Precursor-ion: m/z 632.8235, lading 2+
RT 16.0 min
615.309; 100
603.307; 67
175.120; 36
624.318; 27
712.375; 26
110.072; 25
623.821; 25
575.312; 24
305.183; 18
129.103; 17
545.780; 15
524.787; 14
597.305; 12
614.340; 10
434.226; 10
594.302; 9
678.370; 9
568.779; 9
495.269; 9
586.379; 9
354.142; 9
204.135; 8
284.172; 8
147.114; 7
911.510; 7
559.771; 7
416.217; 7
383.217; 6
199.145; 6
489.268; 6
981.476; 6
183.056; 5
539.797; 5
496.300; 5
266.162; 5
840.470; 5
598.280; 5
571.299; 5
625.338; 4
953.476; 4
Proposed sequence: REELSHTGAHK (strong, 90%)
Formula: C52H85N19O18; Explained intensity: 44%; Bonds covered: 3 of 10; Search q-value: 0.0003; Protein: Tryptophan synthase (Esi_0036_0051, D8LLB1); Protein positions: 422-432; Species: Ectocarpus siliculosus; Order not fixed by the main ion series: R1-S5, H6-A9
Matched peaks:
615.309; 100 "b5"
603.307; 67 "?"
175.120; 36 "?"
624.318; 27 "parent-H2O 2+ M+1"
712.375; 26 "?"
110.072; 25 "imm. H"
623.821; 25 "parent-H2O 2+"
575.312; 24 "?"
305.183; 18 "?"
129.103; 17 "y1-H2O"
545.780; 15 "?"
524.787; 14 "?"
597.305; 12 "b5-H2O"
614.340; 10 "?"
434.226; 10 "?"
594.302; 9 "?"
678.370; 9 "?"
568.779; 9 "?"
495.269; 9 "y5-H2O"
586.379; 9 "?"
354.142; 9 "?"
204.135; 8 "?"
284.172; 8 "y2"
147.114; 7 "y1"
911.510; 7 "?"
559.771; 7 "b10 2+"
416.217; 7 "?"
383.217; 6 "?"
199.145; 6 "?"
489.268; 6 "?"
981.476; 6 "b9"
183.056; 5 "?"
539.797; 5 "?"
496.300; 5 "?"
266.162; 5 "y2-H2O"
840.470; 5 "?"
598.280; 5 "b5-NH3"
571.299; 5 "?"
625.338; 4 "?"
953.476; 4 "a9"

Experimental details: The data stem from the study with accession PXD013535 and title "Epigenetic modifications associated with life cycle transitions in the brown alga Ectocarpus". Biological source: Ectocarpus siliculosus. Proteolytic enzyme: trypsin. The mass spectrometer used was Q Exactive HF-X, with HCD as the fragmentation method.